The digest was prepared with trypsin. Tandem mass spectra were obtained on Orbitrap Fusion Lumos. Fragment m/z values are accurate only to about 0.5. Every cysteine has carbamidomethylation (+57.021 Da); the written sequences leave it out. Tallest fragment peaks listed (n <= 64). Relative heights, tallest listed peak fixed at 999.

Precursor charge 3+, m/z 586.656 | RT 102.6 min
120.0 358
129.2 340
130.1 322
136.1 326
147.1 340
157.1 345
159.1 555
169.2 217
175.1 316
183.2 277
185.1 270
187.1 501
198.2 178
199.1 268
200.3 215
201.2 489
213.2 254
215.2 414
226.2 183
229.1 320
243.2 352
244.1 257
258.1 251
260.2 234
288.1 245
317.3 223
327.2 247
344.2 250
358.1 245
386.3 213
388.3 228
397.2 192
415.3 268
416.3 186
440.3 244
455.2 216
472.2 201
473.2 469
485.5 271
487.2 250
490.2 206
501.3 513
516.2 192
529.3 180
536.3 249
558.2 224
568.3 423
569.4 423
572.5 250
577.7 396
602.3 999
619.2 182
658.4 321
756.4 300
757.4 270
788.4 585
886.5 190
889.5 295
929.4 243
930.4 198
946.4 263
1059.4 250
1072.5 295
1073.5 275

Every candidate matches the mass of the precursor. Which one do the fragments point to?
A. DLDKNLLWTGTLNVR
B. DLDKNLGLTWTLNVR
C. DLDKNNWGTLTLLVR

Select B (DLDKNLGLTWTLNVR). Matched ions (b and y): 9 for A, 12 for B and 6 for C.

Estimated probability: 99%
Explained peaks:
mz,ion
157.1,y1-H2O+
159.1,W immonium
175.1,y1+
201.2,a2+
229.1,b2+
344.2,b3+
388.3,y3+
455.2,b4-NH3+
472.2,b4+
501.3,y4+
602.3,y5+
756.4,b7+
788.4,y6+
889.5,y7+